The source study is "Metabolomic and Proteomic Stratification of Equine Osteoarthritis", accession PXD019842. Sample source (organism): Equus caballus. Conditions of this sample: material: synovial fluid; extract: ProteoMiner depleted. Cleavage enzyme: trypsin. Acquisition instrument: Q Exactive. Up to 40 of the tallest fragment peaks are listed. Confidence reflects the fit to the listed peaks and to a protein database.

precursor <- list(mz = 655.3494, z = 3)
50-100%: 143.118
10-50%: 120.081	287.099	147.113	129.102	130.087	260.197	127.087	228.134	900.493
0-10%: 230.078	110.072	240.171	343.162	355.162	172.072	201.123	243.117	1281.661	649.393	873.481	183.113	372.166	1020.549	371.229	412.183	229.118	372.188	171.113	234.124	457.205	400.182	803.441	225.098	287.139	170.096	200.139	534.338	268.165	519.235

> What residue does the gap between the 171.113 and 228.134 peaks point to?
Spacing 57.021 -> glycine (G), residue mass 57.021.

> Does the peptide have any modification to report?
The answer is yes: carbamidomethylation on the N-terminus.

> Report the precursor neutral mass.
First m/z − 1.00728, then × 3: 1963.026 Da.

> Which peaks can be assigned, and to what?
110.072 [imm. H]; 120.081 [imm. F]; 129.102 [y1-H2O]; 130.087 [y1-NH3]; 143.118 [a1]; 147.113 [y1]; 171.113 [b1]; 172.072 [GN internal]; 200.139 [a2]; 201.123 [DL-CO internal]; 225.098 [SH internal]; 228.134 [b2]; 229.118 [DL internal]; 230.078 [ND internal]; 260.197 [y2]; 287.099 [GND internal]; 343.162 [NDL internal]; 371.229 [y3-H2O]; 372.166 [FSH internal]; 400.182 [GNDL internal]; 457.205 [b4]; 519.235 [FFSH internal]; 649.393 [y5]; 873.481 [y7]; 1020.549 [y8]; 1281.661 [y10]

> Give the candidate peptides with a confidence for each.
(cam)-IGNDLLNFFSHFIELK
How sure: fairly high

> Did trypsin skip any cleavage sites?
Count: 0.